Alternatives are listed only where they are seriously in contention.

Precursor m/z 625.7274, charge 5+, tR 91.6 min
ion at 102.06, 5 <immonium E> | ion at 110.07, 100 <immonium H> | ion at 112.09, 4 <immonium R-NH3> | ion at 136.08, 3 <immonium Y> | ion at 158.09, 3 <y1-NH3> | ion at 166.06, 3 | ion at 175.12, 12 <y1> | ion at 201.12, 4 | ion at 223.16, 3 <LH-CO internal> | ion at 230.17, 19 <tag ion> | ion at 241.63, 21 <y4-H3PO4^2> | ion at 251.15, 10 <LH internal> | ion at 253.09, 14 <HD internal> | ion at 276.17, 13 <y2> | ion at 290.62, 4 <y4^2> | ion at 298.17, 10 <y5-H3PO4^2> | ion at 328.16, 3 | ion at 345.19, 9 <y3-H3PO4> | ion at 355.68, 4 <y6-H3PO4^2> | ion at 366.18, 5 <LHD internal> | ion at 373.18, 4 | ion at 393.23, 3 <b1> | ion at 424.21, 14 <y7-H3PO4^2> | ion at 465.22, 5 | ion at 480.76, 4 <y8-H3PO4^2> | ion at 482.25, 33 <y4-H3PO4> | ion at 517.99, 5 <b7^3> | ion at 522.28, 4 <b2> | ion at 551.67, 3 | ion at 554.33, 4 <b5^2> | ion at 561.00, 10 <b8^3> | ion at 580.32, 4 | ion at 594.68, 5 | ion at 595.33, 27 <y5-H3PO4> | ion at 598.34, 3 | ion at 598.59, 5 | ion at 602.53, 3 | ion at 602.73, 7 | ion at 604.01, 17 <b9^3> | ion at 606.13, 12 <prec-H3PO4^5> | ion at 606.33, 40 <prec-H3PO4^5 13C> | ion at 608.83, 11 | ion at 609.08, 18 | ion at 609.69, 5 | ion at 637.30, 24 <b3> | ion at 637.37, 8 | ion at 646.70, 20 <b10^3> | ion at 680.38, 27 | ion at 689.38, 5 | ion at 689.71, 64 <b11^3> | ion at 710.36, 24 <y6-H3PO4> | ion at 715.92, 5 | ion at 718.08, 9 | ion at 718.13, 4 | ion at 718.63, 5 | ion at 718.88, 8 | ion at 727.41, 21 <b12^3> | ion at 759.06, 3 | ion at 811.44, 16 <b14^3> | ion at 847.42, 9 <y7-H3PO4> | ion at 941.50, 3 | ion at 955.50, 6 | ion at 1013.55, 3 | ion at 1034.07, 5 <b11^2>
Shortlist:
- (+229.16)-YEDIK(+229.16)SK(+229.16)EEQELHDIHS(+79.97)TR (good)
PTMs: a TMT 6/10/11-plex tag on the N-terminus, a TMT 6/10/11-plex tag on K5, a TMT 6/10/11-plex tag on K7 and phosphorylation on S17; Formula: C124[13C]12H218N32[15N]3O46P; Error: +5.1 ppm; Measured neutral mass: 3123.601 Da; Order not shown by the fragments: I4-K5, S6-K7, H13-D14, H16-S17

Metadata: The analysed material came from Mus musculus. Experimental condition: method: TMT labelled, phosphopeptide enrichment, LC-MS/MS. Peptides were generated by digestion with trypsin. MS/MS fragmentation: HCD.